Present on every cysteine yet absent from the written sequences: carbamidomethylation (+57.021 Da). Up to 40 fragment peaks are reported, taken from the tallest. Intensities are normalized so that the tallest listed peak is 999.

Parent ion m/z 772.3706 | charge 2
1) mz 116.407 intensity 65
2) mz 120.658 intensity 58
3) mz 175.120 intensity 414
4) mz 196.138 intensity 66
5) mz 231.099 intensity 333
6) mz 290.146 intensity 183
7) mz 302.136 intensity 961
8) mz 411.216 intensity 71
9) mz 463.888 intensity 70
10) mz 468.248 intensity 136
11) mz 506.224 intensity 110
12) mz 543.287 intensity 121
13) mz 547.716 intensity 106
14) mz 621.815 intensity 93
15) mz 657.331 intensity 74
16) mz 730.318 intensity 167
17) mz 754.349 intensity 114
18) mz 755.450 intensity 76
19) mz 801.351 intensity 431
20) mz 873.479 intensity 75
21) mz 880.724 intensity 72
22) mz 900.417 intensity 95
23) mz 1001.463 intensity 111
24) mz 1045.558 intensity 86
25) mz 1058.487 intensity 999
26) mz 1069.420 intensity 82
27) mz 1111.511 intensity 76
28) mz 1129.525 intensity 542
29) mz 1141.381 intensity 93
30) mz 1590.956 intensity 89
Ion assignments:
- y1 +R, 175.120
- y2 +D, 290.146
- y4 +TD, 506.224
- y6 +SH, 730.318
- y7 +A, 801.351
- y8 +V, 900.417
- y9 +T, 1001.463
- y10 +G, 1058.487
- y11 +A, 1129.525
- y12++ +L, 621.815
- y13++ +A, 657.331
- b2 +TE, 231.099
- b3 +A, 302.136
- b6 +LAG, 543.287
- y11-H2O, 1111.511
- b5-H2O, 468.248
Interpretation: TEALAGTVASHTDDR
Assignment confidence: confident, 99%
Also possible: none
Modifications: none
Error: -0.5 ppm
Intensity explained: 81%
Bond coverage: 11 of 14
Protein: Isochorismate synthase MenF (menF, A0A7H8UF08)
Residues: 252-266
Order taken from the database: T1-E2, S10-H11, T12-D13

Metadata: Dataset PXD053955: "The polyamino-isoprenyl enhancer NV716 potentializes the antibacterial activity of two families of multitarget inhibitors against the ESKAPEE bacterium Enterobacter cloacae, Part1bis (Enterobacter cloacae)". Biological source: Enterobacter cloacae. The sample: strain: ATCC 23355; material: cell lysate; extract: streptavidin enrichment of click-labelled proteins. enzyme=trypsin. The mass spectrometer used for acquisition was Q Exactive Plus. Fragment m/z values are singly charged equivalents where a charge could be assigned, and as recorded otherwise.